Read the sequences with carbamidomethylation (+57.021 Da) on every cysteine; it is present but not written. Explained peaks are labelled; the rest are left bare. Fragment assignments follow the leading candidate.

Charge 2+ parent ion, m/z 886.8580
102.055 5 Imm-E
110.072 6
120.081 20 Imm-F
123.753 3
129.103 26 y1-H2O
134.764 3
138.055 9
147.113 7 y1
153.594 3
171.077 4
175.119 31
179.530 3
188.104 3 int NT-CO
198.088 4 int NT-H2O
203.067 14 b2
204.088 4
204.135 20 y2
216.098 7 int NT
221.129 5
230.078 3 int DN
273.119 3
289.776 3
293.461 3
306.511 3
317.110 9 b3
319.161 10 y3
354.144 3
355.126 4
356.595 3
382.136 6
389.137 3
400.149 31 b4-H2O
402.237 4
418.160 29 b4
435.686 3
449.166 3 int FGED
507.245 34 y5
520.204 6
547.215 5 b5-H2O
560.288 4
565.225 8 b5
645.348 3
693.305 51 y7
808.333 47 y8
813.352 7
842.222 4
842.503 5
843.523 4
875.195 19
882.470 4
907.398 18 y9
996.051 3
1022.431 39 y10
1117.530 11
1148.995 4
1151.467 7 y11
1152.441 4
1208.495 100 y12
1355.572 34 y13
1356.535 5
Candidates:
1) SDNTFGEDVDGESTDGK, 99%
Modifications: none
Calculated mass: 1771.7020 Da
Error: -0.3 ppm
Matched intensity: 73%
Source protein: Nicalin (Tb07.29K4.340, Q57VT6)
Position in protein: 305-321
Protein's organism: Trypanosoma brucei
Order not fixed by the main ion series: S1-D2, G11-E12, S13-T14

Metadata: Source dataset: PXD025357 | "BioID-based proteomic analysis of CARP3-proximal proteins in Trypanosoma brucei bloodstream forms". Organism(s): Trypanosoma brucei. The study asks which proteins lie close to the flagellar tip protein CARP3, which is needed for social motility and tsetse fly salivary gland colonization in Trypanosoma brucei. Conditions of this sample: material: cells; time: bloodstream form. Digestion was done with trypsin. MS used: Q Exactive. Processing: isotope clusters collapsed and converted to charge 1; other peaks left as measured.